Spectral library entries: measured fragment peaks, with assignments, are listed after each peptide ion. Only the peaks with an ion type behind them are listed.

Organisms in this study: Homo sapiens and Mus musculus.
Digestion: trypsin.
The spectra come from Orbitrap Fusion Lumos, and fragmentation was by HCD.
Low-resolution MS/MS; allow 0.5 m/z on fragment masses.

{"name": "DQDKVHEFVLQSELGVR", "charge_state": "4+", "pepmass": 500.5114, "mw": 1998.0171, "peak_list": [[175.21, 38, "y1"], [244.04, 24, "b2 or b4++"], [256.17, 15, "y2-H2O"], [331.20, 98, "y3"], [427.00, 37, "b7++"], [444.33, 79, "y4"], [549.92, 100, "b9++"], [573.39, 21, "y5"], [606.50, 29, "b10++"], [660.33, 61, "y6"], [661.39, 24, "y6 M+1"], [698.48, 48, "y12-H2O++"]]}
Conf.: 0.99

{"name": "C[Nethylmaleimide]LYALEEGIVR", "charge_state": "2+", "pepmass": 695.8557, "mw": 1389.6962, "peak_list": [[136.10, 74, "immonium Y"], [175.17, 26, "y1"], [314.23, 64, "a2"], [342.17, 62, "b2"], [444.32, 23, "y4"], [477.19, 23, "a3"], [505.21, 62, "b3"], [506.23, 18, "b3 M+1"], [573.38, 34, "y5"], [574.34, 12, "y5 M+1"], [576.26, 31, "b4"], [702.37, 65, "y6"], [703.35, 29, "y6 M+1"], [815.45, 89, "y7"], [816.51, 23, "y7 M+1"], [886.53, 100, "y8"], [887.55, 40, "y8 M+1"], [1049.62, 52, "y9"], [1050.59, 24, "y9 M+1"]]}
Conf.: 0.99

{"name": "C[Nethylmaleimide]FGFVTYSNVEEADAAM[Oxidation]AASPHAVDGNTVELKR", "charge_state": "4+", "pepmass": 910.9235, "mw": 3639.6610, "peak_list": [[175.14, 29, "y1"], [303.13, 37, "y2"], [348.18, 53, "a2"], [376.15, 60, "b2"], [433.18, 100, "b3"], [580.20, 79, "b4"], [581.24, 27, "b4 M+1"], [679.23, 35, "b5"], [718.58, 51, "y13++"], [780.34, 42, "b6"], [797.51, 46, "y15++"], [833.09, 53, "y16++"], [916.54, 39, "y8"], [917.62, 22, "y8 M+1"], [942.15, 37, "y18++"], [954.62, 24, "y27+++"], [977.71, 40, "y19++"], [1031.61, 28, "y9"], [1035.11, 52, "y20++"], [1070.77, 74, "y21++"], [1103.32, 29, "b20++"], [1190.77, 34, "y23-H2O++"], [1199.50, 49, "y23++"], [1243.53, 32, "b10"], [1249.57, 24, "y24++"], [1350.09, 22, "y26++"], [1435.87, 44, "y13"], [1436.74, 31, "y13 M+1"]]}
Conf.: 0.99

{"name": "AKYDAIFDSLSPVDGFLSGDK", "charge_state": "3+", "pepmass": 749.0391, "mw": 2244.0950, "peak_list": [[200.17, 11, "b2"], [406.09, 28, "y4"], [462.97, 8, "b8++"], [506.15, 8, "b9++"], [517.96, 64, "y10++"], [662.31, 15, "b6"], [663.31, 8, "b6 M+1"], [723.39, 33, "y7"], [724.32, 8, "y7 M+1"], [838.38, 84, "y8"], [839.42, 25, "y8 M+1"], [924.39, 14, "b8"], [937.58, 25, "y9"], [938.47, 14, "y9 M+1"], [993.51, 16, "b9-H2O"], [994.49, 11, "b9-H2O M+1"], [1011.52, 29, "b9"], [1012.44, 21, "b9 M+1"], [1034.52, 100, "y10"], [1035.53, 41, "y10 M+1"], [1106.57, 9, "b10-H2O"], [1121.56, 9, "y11"]]}
Conf.: 0.99

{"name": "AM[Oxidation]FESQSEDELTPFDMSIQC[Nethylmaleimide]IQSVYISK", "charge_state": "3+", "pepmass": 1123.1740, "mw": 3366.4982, "peak_list": [[147.17, 26, "y1"], [201.04, 19, "b2-H2O"], [216.14, 18, "y2-H2O"], [217.16, 20, "y2-NH3"], [219.09, 25, "b2"], [234.19, 69, "y2"], [347.22, 33, "y3"], [495.19, 18, "b4"], [510.35, 83, "y4"], [582.29, 18, "b5"], [696.45, 39, "y6"], [697.25, 21, "y6 M+1"], [824.49, 34, "y7"], [919.50, 24, "y8-H2O"], [937.63, 33, "y8"], [992.78, 23, "y16++"], [1041.42, 19, "b9"], [1165.65, 79, "y9"], [1166.58, 43, "y9 M+1"], [1170.60, 33, "b10"], [1283.56, 20, "b11"], [1293.67, 100, "y10"], [1294.65, 28, "y10 M+1"], [1384.56, 32, "b12"], [1406.76, 28, "y11"], [1493.87, 26, "y12"]]}
Conf.: 0.99

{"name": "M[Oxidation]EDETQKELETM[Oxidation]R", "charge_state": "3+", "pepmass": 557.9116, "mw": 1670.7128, "peak_list": [[175.17, 30, "y1"], [249.19, 28, "a2"], [277.12, 23, "b2"], [423.23, 52, "y3"], [461.86, 45, "y7++"], [504.27, 18, "b8++"], [521.26, 20, "b4"], [552.29, 100, "y4"], [553.25, 21, "y4 M+1"], [576.51, 31, "y9++"], [665.30, 67, "y5"], [698.50, 77, "y11++"], [763.13, 32, "y12++"], [794.41, 57, "y6"], [795.32, 28, "y6 M+1"], [922.48, 20, "y7"]]}
Conf.: 0.99